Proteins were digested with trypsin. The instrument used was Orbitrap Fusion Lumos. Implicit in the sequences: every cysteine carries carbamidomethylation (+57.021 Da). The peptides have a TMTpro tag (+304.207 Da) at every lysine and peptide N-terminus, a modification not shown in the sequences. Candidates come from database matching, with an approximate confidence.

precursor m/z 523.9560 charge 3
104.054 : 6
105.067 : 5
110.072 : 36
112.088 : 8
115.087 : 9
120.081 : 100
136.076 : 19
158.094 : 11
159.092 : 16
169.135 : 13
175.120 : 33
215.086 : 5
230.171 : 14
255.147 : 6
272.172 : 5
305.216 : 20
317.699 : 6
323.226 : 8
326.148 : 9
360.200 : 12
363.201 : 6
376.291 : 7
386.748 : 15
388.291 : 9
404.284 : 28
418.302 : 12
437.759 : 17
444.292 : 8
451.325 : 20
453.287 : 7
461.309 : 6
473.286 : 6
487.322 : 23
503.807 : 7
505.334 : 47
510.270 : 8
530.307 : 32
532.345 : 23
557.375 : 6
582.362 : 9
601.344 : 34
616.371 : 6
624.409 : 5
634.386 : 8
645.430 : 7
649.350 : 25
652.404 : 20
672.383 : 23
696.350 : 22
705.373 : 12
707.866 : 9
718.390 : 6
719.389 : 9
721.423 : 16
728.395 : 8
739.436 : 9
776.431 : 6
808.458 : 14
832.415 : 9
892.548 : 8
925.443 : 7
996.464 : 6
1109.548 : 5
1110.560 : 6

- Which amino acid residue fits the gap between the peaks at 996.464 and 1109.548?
  Taking the difference yields 113.084, in agreement with leucine or isoleucine (L/I), residue mass 113.084.

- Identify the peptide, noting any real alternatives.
  RLAGGDWFTSR
Match confidence: confident
Could also be: none found

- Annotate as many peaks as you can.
  112.09 immonium R-NH3
120.08 immonium F
158.09 y(1)-NH3
159.09 immonium W
175.12 y(1)
305.22 whole tag
323.23 b(3)²⁺
363.20 y(3)
437.76 b(6)²⁺
510.27 y(4)
557.38 b(2)-NH3
645.43 b(3)
696.35 y(5)
996.46 y(9)
1109.55 y(10)
1110.56 y(10) isotope

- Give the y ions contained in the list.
  y1, y3, y4, y5, y9 and y10.

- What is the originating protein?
  Serine/threonine-protein phosphatase 2A 65 kDa regulatory subunit A alpha isoform (Ppp2r1a, Q76MZ3), residues 134 to 144.

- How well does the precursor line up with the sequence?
  Theory gives m/z 523.9534; the error is then +4.9 ppm.

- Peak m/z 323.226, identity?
  Identity of m/z 323.226: b(3)²⁺ - the first 3 residues (RLA), charge 2+.